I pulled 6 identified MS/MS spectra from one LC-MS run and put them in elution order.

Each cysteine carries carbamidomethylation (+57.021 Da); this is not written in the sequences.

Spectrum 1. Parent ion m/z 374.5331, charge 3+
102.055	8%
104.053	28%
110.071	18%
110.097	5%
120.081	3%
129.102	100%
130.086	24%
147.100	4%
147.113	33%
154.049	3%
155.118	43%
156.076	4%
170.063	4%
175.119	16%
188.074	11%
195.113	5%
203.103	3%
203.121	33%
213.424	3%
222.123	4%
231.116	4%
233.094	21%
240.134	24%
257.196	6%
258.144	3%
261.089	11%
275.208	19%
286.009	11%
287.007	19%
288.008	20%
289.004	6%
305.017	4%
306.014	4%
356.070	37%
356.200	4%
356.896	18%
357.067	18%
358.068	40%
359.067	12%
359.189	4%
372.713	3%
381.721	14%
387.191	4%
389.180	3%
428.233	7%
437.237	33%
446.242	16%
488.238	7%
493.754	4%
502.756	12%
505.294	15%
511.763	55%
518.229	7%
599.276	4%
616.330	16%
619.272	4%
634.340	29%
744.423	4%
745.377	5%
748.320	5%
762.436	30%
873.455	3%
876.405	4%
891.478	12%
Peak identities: y1 (147.113); y2 (275.208); y4 (505.294); y5 (634.340); y6 (762.436); y6++ (381.721); y7 (891.478); y7++ (446.242); y8++ (511.763); b2 (231.116); y1-H2O (129.102); y1-NH3 (130.086); y2-H2O (257.196); y5-H2O (616.330); y6-H2O (744.423); y6-H2O++ (372.713); y7-H2O++ (437.237); y8-H2O++ (502.756); a2 (203.121); int(ME-CO) (233.094); int(EK-H2O) (240.134); int(EK) (258.144); int(ME) (261.089); int(KET) (359.189); int(EKET) (488.238); int(MEKE) (518.229); imm E (102.055); imm M (104.053)
Top hit: VMEKETEKK (prob. 0.99)
Calculated monoisotopic mass: 1120.5798 Da; Protein: Erlin-2 (Erlin2, Q8BFZ9); Residues: 233-241

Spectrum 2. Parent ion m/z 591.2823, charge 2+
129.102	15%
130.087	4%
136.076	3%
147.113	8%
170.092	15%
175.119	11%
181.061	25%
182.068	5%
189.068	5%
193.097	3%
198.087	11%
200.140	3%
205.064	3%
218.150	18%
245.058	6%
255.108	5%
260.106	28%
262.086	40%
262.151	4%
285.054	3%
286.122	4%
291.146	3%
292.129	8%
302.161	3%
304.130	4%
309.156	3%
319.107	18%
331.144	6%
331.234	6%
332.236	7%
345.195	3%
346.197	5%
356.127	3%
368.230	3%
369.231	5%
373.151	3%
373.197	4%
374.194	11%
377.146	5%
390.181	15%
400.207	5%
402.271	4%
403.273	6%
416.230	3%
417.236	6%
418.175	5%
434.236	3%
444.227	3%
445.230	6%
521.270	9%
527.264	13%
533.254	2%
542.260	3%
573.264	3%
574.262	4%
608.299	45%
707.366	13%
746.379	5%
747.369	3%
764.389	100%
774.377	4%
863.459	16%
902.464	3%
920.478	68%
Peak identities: y1 (175.119); y2 (262.151); y4 (434.236); y5 (521.270); y6 (608.299); y7 (707.366); y8 (764.389); y9 (863.459); y10 (920.478); b2 (262.086); b3 (319.107); b4 (418.175); b6 (574.262); y8-H2O (746.379); y8-NH3 (747.369); y10-H2O (902.464); b2-CH4SO (198.087); b2-NH3 (245.058); b3-CH4SO (255.108); a4 (390.181); int(M(+15.99)G) (205.064); int(M(+15.99)GV) (304.130)
Top hit: NM(+15.99)GVGVSSTASR (prob. 0.99)
Calculated monoisotopic mass: 1180.5506 Da

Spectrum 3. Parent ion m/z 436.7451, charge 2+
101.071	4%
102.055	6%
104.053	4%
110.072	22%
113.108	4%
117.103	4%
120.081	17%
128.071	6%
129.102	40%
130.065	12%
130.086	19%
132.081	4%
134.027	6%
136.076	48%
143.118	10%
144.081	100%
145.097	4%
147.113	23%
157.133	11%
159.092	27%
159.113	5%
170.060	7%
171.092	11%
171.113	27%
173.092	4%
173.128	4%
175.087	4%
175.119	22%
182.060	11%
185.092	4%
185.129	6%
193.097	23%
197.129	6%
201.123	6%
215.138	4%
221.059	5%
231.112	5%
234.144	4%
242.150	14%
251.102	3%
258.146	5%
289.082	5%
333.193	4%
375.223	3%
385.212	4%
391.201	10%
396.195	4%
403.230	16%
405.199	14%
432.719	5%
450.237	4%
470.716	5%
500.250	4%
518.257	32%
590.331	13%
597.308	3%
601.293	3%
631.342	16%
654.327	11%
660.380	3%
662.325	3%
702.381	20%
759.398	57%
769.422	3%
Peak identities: y1 (175.119); y3 (403.230); y4 (518.257); y5 (631.342); y6 (702.381); y7 (759.398); b2 (171.113); b3 (242.150); y4-H2O (500.250); a2 (143.118); imm E (102.055)
Top hit: LGAIDVER (prob. 0.99)
Calculated monoisotopic mass: 871.4763 Da; Protein: Copper-transporting ATPase 1 (Atp7a, Q64430); Residues: 247-254

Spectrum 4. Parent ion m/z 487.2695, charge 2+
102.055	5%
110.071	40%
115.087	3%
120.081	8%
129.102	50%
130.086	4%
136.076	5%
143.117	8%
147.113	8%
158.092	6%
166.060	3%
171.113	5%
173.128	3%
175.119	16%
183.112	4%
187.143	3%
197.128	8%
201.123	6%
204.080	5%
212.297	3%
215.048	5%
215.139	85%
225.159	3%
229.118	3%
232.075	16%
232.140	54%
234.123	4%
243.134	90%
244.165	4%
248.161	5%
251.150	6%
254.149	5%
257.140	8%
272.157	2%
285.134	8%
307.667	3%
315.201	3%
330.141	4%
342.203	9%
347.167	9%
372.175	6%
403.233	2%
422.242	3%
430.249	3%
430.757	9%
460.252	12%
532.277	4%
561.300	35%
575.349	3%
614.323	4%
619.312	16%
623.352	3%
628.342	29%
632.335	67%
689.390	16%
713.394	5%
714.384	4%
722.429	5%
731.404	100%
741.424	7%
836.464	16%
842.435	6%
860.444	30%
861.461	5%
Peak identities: y1 (175.119); y2 (232.140); y3 (347.167); y4 (460.252); y5 (561.300); y6 (632.335); y7 (731.404); y8 (860.444); b2 (243.134); b3 (342.203); y1-NH3 (158.092); y3-NH3 (330.141); y6-H2O (614.323); y6-H2O++ (307.667); y7-H2O (713.394); y7-NH3 (714.384); y8-H2O (842.435); a2 (215.139); int(VA-CO) (143.117); int(VA) (171.113); int(EV-CO) (201.123); int(EV) (229.118); imm E (102.055)
Top hit: IEVATLDGR (prob. 0.99)
Calculated monoisotopic mass: 972.5240 Da; Protein: Low-density lipoprotein receptor-related protein 2 (Lrp2, A2ARV4); Residues: 4168-4176

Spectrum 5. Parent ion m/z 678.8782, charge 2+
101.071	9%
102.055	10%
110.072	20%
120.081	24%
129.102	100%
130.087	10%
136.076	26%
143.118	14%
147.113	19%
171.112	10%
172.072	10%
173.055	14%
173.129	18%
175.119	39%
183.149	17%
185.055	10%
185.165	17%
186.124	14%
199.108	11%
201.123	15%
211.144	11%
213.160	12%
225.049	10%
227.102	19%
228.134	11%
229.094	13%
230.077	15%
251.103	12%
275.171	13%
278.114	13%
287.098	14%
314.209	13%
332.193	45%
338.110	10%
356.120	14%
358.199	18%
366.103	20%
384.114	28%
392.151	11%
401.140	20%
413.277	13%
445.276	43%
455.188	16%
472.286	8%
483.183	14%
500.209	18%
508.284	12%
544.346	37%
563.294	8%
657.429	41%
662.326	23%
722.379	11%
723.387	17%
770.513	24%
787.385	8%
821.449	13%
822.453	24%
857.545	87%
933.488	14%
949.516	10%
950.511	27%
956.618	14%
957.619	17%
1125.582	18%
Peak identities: y1 (147.113); y3 (275.171); y4 (332.193); y5 (445.276); y6 (544.346); y7 (657.429); y8 (770.513); y9 (857.545); y10 (956.618); b2 (173.055); b3 (230.077); b4 (287.098); b5 (401.140); b6 (500.209); y1-H2O (129.102); y1-NH3 (130.087); y2-NH3 (201.123); b5-NH3 (384.114); b6-NH3 (483.183); int(GGG) (172.072); int(LGG) (228.134); int(GGN) (229.094); int(SII) (314.209); int(VSII) (413.277); y10 13C (957.619)
Top hit: DGGGNVSIIVLGGAK (prob. 0.99)
Calculated monoisotopic mass: 1355.7409 Da; Protein: 2-acylglycerol O-acyltransferase 1 (Mogat1, Q91ZV4); Residues: 176-190

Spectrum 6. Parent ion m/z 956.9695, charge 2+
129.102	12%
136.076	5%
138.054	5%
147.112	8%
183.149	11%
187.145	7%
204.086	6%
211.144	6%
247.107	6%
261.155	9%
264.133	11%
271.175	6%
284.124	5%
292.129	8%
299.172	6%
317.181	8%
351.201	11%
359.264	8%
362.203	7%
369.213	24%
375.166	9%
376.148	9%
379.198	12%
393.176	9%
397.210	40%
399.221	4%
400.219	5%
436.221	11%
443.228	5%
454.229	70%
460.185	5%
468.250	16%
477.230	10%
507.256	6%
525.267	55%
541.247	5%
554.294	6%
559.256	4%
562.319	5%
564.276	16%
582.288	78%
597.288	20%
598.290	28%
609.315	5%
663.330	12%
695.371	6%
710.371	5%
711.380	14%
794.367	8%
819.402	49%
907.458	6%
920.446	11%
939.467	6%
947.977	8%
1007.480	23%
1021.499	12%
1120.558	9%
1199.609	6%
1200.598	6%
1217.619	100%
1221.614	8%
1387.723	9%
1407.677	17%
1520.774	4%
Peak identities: y1 (147.112); y3 (362.203); y4 (477.230); y6 (663.330); y7 (794.367); y8 (907.458); y8++ (454.229); y9 (1021.499); y10 (1120.558); y11 (1221.614); y13 (1407.677); y14 (1520.774); b2 (292.129); b3 (393.176); y1-H2O (129.102); b3-H2O (375.166); b3-NH3 (376.148); a2 (264.133); imm Y (136.076)
Top hit: QYTIGETVNLMSVDSQK (prob. 0.99)
Calculated monoisotopic mass: 1911.9248 Da

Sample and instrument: Derived from Mus musculus. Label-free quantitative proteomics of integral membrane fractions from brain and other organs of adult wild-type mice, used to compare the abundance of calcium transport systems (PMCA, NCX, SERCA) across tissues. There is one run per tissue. The sample: genotype: wild type; material: kidney; extract: integral membrane fraction (carbonate-extracted); time: adult. Digestion of the proteins employed trypsin.